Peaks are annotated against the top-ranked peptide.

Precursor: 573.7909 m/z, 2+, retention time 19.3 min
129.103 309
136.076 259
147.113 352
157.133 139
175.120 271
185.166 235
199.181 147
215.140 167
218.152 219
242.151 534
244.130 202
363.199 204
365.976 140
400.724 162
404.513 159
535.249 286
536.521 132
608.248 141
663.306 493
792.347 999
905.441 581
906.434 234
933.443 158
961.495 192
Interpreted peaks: 175.120 y1, 363.199 y3, 535.249 y5, 663.306 y6, 792.347 y7, 905.441 y8, 242.151 b3
Interpretation: GAILEQGDTSR
Match confidence: almost certain, 99%
Mods: none
Formula: C46H79N15O19
Theoretical neutral mass: 1145.5677 Da
Precursor mass error: -0.4 ppm
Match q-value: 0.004
Protein match: Pancreatic secretory granule membrane major glycoprotein GP2 (GP2, P55259)
Species: Homo sapiens
Peptide ends: one end was not made by the enzyme
Order not fixed by the main ion series: G1-I3, G7-D8, T9-S10

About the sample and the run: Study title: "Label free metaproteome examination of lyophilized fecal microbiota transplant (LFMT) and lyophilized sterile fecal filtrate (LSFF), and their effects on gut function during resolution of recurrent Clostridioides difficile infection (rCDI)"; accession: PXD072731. The biological material was derived from Homo sapiens. enzyme=trypsin. The instrument was Orbitrap Exploris 480, and the fragmentation method was HCD.